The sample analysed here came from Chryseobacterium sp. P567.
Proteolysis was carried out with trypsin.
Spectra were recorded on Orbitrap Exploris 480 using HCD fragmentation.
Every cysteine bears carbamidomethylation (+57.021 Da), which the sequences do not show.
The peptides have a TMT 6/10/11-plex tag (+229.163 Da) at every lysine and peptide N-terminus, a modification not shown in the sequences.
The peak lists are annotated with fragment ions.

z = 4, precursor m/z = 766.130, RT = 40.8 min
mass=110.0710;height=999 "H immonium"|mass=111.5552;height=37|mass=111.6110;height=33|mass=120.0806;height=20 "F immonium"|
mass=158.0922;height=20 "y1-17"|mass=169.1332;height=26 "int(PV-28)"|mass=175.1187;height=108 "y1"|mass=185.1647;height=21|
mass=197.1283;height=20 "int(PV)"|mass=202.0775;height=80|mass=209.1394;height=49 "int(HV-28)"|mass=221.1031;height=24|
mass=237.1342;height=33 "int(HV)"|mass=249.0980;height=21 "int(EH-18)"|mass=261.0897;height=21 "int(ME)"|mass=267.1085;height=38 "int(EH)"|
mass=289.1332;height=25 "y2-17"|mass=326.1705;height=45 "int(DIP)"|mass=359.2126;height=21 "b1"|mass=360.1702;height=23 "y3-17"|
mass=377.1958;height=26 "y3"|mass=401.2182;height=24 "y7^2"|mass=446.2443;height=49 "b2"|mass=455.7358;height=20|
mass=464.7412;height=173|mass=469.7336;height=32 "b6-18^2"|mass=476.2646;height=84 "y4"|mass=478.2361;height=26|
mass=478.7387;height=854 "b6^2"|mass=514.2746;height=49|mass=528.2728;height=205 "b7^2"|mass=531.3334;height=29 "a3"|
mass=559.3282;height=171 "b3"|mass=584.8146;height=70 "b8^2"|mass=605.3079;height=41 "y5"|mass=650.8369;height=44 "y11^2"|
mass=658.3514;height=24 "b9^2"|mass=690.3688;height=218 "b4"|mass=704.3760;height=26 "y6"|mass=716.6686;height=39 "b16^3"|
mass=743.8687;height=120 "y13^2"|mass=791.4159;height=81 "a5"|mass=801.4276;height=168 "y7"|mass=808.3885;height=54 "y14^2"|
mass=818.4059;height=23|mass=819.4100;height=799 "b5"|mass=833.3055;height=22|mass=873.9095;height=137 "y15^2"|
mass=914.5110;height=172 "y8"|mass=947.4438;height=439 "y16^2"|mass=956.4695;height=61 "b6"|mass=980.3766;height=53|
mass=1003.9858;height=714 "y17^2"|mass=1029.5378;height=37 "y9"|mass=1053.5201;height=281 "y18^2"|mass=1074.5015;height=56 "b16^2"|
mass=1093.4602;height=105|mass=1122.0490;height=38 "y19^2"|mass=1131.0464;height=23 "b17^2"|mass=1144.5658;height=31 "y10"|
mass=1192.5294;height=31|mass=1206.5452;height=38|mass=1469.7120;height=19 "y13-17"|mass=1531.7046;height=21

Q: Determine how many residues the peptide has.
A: Residues: 24.

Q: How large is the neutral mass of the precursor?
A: M = (m/z − 1.00728) × 4 = 3060.491 Da.

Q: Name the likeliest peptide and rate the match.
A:
1) ESIMEHVIFMEGERDDIPVEVAMR | 99%

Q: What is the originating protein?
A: DNA gyrase subunit B (gyrB, A0A3G5Z5C6, Chryseobacterium indologenes), residues 239 to 262.

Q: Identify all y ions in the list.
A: y1, y3, y4, y5, y6, y7, y8, y9, y10, y11, y13, y14, y15, y16, y17, y18 and y19.

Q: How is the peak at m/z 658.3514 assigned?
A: The peak at m/z 658.3514 is the ion b9^2, which here means the first 9 residues (ESIMEHVIF), charge 2+.

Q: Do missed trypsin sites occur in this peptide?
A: 1 in total, after R14.